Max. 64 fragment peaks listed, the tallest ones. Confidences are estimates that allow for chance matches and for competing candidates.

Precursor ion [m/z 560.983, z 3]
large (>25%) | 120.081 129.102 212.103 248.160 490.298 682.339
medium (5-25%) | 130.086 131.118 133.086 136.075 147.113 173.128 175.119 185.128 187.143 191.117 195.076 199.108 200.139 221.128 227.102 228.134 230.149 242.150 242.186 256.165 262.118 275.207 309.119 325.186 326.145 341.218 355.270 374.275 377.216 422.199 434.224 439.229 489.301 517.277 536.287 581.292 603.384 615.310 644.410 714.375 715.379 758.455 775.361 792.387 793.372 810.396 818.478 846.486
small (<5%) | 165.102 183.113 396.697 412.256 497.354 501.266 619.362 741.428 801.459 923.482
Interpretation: LKIAAFNIQTFGETK [99%]
Modified residues: none; Cleavages seen: 10 of 14; Protein match: Deoxyribonuclease-1 (DNASE1, P24855); Protein positions: 23-37; Protein's organism: Homo sapiens
Peak annotations: {"147.113": "y_1", "248.160": "y_2", "434.224": "y_4", "581.292": "y_5", "682.339": "y_6", "810.396": "y_7", "923.482": "y_8", "242.186": "b_2", "355.270": "b_3", "644.410": "b_6", "758.455": "b_7", "129.102": "y_1-18", "130.086": "y_1-17", "230.149": "y_2-18", "792.387": "y_7-18", "793.372": "y_7-17", "396.697": "y_7-18^2+", "741.428": "b_7-17", "185.128": "int(IA)", "200.139": "int(NI-28)", "228.134": "int(NI)", "242.150": "int(IQ)", "256.165": "int(IAA)", "262.118": "int(FN)", "120.081": "imm. F"}

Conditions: In terms of species, the sample is from Homo sapiens. Precursors were fragmented using HCD.